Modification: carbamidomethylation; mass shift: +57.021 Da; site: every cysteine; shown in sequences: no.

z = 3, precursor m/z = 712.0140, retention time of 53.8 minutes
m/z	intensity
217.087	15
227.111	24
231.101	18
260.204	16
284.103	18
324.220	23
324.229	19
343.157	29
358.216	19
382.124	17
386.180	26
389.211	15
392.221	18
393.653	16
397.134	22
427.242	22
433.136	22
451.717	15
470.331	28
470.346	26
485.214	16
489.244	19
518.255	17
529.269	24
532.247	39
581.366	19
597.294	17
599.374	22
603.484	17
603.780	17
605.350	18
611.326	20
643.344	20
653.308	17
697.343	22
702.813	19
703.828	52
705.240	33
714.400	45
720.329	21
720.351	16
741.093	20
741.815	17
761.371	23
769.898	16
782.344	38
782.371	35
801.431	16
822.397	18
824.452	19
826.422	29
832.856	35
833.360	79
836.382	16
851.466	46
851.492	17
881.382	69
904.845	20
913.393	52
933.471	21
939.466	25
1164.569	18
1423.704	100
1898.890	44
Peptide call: HVDMLGEMLQEHDEPILK (0.99)
Modified residues: none | Molecular formula: C92H148N24O30S2 | Calculated monoisotopic mass: 2133.0235 Da | Precursor mass error: -1.5 ppm | Matched intensity: 28% | Cleavages seen: 9 of 17 | Neutral mass: 2133.020 Da | Order taken from the database: H1-M4, L5-G6, L9-E11, I16-K18
Fragment annotation: 470.33 -> y4, 599.37 -> y5, 714.40 -> y6, 851.47 -> y7, 611.33 -> y10²⁺, 826.42 -> y14²⁺, 653.31 -> b6, 782.34 -> b7, 913.39 -> b8, 832.86 -> b14²⁺, 881.38 -> b15²⁺, 581.37 -> y5-H2O, 761.37 -> y13-NH3²⁺, 324.23 -> PIL internal

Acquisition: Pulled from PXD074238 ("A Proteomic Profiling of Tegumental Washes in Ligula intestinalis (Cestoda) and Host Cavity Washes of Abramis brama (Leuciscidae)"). Proteins were cut into peptides with trypsin. The measurements were made on timsTOF Pro.